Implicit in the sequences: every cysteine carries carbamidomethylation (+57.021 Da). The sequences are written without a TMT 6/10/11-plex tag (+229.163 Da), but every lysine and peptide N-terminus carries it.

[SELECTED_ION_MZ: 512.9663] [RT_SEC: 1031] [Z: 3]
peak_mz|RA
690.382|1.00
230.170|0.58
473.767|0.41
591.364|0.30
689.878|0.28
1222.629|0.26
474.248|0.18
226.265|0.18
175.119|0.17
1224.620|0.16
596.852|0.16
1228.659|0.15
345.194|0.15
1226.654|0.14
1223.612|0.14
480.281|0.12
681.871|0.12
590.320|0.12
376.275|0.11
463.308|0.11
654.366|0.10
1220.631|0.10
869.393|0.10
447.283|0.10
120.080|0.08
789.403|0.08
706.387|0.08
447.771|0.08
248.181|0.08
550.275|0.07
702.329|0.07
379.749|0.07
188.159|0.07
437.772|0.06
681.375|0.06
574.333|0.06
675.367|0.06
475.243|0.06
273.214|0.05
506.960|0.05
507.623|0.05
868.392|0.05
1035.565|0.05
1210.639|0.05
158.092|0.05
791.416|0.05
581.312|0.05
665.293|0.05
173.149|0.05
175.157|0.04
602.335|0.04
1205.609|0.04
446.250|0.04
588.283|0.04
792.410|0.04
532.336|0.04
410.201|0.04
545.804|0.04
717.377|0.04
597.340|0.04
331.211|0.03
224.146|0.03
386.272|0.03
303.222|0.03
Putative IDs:
* DEKDQSK, probability 0.99
Modified residues: only the fixed ones
Formula: C57[13C]12H116N13[15N]3O22
Explained intensity: 32%
Bond coverage: 6 of 6
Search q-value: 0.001
Protein match: Heterochromatin protein 1-binding protein 3 (HP1BP3, Q5SSJ5)
Protein positions: 117-123
Protein's organism: Homo sapiens
Neutral mass: 1535.877 Da
Residues the ladder does not order: none
Fragment annotation:
ion	m/z
intact tag	230.170
b4++	473.767
y3+	591.364
b2+	474.248
y6++	596.852
b1+	345.194
y1+	376.275
y2+	463.308
y4+	706.387
y3-NH3+	574.333
p-H2O+++	506.960
b6++	581.312
internal-EKD	602.335
a2+	446.250
y5++	532.336

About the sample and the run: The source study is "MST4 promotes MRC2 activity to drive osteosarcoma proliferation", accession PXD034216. The sample was obtained from Homo sapiens. Sample details: strain: SaOS-2; material: osteosarcoma cells; tmt mix: MST4 overexpression and empty vector control, three replicates each. The proteins underwent trypsin digestion. MS2 spectra: HCD, acquired on Orbitrap Fusion.